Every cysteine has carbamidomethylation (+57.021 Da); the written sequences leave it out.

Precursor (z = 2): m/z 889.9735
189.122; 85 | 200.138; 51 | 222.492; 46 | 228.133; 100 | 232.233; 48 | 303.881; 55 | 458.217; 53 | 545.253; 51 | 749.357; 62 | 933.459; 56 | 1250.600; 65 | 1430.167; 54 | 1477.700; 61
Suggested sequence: LNWATYLASTENIIVA
Confidence: 0.75
Lower-ranked matches: n/a
Observed mass: 1777.932 Da
Annotated peaks: y2 = 189.122, a2 = 200.138, b2 = 228.133, b6 = 749.357, b11 = 1250.600

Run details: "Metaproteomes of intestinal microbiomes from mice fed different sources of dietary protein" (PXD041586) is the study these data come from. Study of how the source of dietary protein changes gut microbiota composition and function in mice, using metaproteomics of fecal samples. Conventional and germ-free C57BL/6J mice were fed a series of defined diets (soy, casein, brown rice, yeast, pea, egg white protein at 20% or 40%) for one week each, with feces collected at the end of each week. The enzyme used for digestion was trypsin. The instrument was Q Exactive HF, and the fragmentation method was HCD.